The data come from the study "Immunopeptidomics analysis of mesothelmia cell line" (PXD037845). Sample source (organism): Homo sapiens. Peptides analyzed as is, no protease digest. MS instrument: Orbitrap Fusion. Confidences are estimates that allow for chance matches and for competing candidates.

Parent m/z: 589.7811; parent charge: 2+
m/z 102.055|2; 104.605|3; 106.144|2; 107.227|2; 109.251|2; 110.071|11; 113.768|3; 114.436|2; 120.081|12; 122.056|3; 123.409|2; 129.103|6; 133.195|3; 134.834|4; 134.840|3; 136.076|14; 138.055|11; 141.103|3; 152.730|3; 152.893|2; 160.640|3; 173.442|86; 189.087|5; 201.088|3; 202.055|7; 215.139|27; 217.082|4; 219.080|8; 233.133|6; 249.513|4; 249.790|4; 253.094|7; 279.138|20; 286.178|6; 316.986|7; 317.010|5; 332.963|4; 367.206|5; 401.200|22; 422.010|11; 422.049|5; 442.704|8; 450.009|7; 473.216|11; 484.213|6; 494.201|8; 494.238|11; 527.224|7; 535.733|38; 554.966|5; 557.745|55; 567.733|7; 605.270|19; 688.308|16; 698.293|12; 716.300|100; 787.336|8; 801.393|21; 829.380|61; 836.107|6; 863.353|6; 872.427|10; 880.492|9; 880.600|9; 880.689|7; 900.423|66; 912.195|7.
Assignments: 279.138 y(2), 189.087 b(2), 473.216 b(4), 716.300 b(6), 829.380 b(7), 900.423 b(8), 215.139 y(2)-CH4SO, 286.178 y(3)-CH4SO, 698.293 b(6)-H2O, 688.308 a(6), 801.393 a(7), 872.427 a(8), 494.238 int. HDQI, 110.071 imm H, 120.081 imm F
Top candidate: STFHDQIAM(ox)L
Confidence: high, 98%
Close rivals: none
PTMs: oxidation on M9
Calculated monoisotopic mass: 1177.5438 Da
Precursor mass error: +3.3 ppm
Share of listed intensity explained: 45%
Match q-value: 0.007
Protein: Double-stranded RNA-specific adenosine deaminase (ADAR, P55265)
Observed mass: 1177.548 Da
Order taken from the database: S1-T2, F3-H4, D5-Q6, M9-L10